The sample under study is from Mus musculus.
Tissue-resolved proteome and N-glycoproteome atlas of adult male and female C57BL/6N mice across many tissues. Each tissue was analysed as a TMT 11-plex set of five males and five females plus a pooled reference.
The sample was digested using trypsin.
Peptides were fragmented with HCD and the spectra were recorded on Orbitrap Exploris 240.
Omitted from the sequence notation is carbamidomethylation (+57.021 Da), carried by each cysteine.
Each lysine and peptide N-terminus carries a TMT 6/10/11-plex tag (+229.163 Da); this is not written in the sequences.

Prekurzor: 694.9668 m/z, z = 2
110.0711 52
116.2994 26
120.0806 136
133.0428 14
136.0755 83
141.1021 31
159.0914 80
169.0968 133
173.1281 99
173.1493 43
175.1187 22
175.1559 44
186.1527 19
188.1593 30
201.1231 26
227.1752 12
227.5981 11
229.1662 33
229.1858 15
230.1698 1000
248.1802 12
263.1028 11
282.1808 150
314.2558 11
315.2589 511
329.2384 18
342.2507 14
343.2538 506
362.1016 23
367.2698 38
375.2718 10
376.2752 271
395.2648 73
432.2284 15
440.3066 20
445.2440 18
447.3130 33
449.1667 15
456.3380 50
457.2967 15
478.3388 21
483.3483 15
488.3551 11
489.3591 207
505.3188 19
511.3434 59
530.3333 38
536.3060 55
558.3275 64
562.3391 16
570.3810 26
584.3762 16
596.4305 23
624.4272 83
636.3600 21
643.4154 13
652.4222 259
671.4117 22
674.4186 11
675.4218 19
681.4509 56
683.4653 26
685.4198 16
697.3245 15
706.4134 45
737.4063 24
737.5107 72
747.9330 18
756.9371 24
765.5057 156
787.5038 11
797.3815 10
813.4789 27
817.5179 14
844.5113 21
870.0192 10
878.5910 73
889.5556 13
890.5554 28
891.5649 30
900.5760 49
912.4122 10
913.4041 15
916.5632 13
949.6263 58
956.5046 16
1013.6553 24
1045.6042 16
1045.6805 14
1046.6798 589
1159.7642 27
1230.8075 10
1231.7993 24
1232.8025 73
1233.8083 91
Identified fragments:
- y1, 376.28
- y2, 489.36
- y3, 652.42
- y4, 765.51
- y5, 878.59
- y6, 949.63
- y7, 1046.68
- b1, 343.25
- b2, 440.31
- b3, 511.34
- b4, 624.43
- b5, 737.51
- b6, 900.58
- b7, 1013.66
- a1, 315.26
- a3, 483.35
- a4, 596.43
- internal-PA-CO, 141.10
- internal-PA, 169.10
- internal-LL, 227.18
- internal-PAL, 282.18
- internal-PALL, 395.26
- internal-PALLY, 558.33
- internal-PALLYL, 671.41
- imm Y, 136.08
- cleaved tag, 230.17
Ranked matches:
1) IPALLYLK: 99%
Modified residues: only the fixed ones
Monoisotopic mass: 1387.9209 Da
Mass error: -1.3 ppm
Explained intensity: 71%
Cleavages seen: 7 of 7
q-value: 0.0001
Source protein: Sialidase-2 (Neu2, Q9JMH3)
Position in protein: 22-29
Neutral mass: 1387.919 Da
Further peaks fit a co-eluting peptide: ILPQYLSNWTMEK (3+, m/z 694.39): b2 456.34, y2 505.32, y3 636.36, b4 681.45, y4 737.41, b5 844.51